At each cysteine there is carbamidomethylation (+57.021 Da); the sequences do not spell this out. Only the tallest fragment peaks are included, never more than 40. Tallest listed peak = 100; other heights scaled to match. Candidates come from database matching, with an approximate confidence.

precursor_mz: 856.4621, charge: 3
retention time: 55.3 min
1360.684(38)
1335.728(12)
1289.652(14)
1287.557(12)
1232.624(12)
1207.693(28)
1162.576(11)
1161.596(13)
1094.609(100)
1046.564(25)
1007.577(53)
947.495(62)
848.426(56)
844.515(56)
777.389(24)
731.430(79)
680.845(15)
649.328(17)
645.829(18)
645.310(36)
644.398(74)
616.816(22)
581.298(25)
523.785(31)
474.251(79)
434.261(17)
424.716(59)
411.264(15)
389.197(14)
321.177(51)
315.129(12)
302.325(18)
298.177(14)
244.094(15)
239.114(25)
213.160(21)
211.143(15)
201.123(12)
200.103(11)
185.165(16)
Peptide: HTPELAQAVVDAGAISYISPLISSK
Posterior probability: 99%
Modified residues: none; Molecular formula: C115H187N29O37; Monoisotopic mass: 2566.3643 Da; Explained intensity: 87%; Backbone bonds with an ion: 17 of 24; Protein: Axoneme central apparatus protein (QR46_0769, A0A132NYU0); Order taken from the database: H1-T2, P3-A6, P20-L21, S23-K25
Marked peaks:
1360.684(38) b14
1335.728(12) ?
1289.652(14) b13
1287.557(12) ?
1232.624(12) b12
1207.693(28) y11
1162.576(11) ?
1161.596(13) b11
1094.609(100) y10
1046.564(25) b10
1007.577(53) y9
947.495(62) b9
848.426(56) b8
844.515(56) y8
777.389(24) b7
731.430(79) y7
680.845(15) b14++
649.328(17) b6
645.829(18) ?
645.310(36) ?
644.398(74) y6
616.816(22) b12++
581.298(25) b11++
523.785(31) b10++
474.251(79) b9++
434.261(17) y4
424.716(59) b8++
411.264(15) ?
389.197(14) b7++
321.177(51) y3
315.129(12) internal DAGA
302.325(18) ?
298.177(14) internal ISP
244.094(15) internal DAG
239.114(25) b2
213.160(21) ?
211.143(15) internal PL
201.123(12) internal IS
200.103(11) internal AQ
185.165(16) ?

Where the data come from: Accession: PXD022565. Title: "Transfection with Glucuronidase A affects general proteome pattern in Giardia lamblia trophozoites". Sample from Giardia duodenalis assemblage B. The proteins were cleaved with trypsin. The fragmentation method was HCD, and the measurements were made on Q Exactive HF.